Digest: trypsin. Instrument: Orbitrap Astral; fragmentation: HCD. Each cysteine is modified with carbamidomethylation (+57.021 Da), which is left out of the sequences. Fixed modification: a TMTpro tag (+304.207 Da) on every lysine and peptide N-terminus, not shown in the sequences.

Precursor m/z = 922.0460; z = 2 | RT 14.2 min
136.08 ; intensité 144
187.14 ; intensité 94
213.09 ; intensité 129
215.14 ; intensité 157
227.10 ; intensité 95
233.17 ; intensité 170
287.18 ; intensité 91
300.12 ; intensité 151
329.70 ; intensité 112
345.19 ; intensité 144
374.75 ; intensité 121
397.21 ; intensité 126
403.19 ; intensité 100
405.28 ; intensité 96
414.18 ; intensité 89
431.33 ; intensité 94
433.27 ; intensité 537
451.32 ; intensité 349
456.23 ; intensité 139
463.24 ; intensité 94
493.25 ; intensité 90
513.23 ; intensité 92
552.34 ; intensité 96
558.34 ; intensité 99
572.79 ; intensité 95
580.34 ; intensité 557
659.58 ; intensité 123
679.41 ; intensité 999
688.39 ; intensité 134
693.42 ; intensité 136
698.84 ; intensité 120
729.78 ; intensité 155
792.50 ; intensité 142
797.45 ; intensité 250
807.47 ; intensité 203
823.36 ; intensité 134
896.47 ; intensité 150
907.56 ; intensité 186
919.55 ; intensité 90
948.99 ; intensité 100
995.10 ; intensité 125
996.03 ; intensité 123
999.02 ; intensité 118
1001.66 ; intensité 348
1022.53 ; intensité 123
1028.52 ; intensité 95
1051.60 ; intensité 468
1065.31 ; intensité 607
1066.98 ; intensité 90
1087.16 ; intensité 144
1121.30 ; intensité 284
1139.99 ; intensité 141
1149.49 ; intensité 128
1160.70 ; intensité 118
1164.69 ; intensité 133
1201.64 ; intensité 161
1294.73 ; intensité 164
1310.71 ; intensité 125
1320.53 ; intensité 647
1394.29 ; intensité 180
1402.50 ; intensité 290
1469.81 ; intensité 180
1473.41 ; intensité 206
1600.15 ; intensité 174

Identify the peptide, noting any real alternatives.
QFINLMLPMK
Confidence: confident, 99%

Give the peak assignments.
451.32  y1
679.41  y3
792.50  y4
433.27  b1
580.34  b2
693.42  b3
807.47  b4
1051.60  b6
1164.69  b7
405.28  a1
552.34  a2

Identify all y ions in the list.
y1, y3 and y4.

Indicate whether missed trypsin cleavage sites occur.
None present.